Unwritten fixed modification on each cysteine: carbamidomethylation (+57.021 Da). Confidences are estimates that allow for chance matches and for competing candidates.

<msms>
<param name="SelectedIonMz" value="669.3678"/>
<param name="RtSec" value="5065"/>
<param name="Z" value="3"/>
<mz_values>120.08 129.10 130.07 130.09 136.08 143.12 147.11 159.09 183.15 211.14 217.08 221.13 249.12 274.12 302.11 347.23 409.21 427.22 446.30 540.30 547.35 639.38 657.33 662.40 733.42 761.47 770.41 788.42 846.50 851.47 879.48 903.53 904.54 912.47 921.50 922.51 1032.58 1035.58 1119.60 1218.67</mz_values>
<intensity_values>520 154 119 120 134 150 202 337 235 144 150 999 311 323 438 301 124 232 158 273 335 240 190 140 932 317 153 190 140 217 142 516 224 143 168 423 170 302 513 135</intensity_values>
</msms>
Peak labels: [(147.11, "y1"), (347.23, "y3"), (446.30, "y4"), (547.35, "y5"), (733.42, "y6"), (846.50, "y7"), (903.53, "y8"), (1032.58, "y9"), (1119.60, "y10"), (1218.67, "y11"), (879.48, "y16(2+)"), (249.12, "b2"), (788.42, "b7"), (129.10, "y1-H2O"), (130.09, "y1-NH3"), (657.33, "b6-H2O"), (770.41, "b7-H2O"), (221.13, "a2"), (183.15, "int PL-CO"), (211.14, "int PL"), (217.08, "int SE"), (427.22, "int PLSE"), (120.08, "imm(F)"), (159.09, "imm(W)")]
Top candidate: TFPLSEIVSEGIWTVTVK
Reliability: very strong
Other possibilities: none close
Formula: C94H148N20O28 | Precursor mass error: +2.2 ppm | Bonds covered: 11 of 17 | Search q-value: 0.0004 | Neutral mass: 2005.082 Da

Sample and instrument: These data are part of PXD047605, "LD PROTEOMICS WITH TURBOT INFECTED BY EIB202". The sample comes from Scophthalmus maximus. Sample details: material: liver lipid droplets; time: 48 hours post-injection; treatment: PBS injection (control). Protease used: trypsin. Setup: Q Exactive HF, HCD.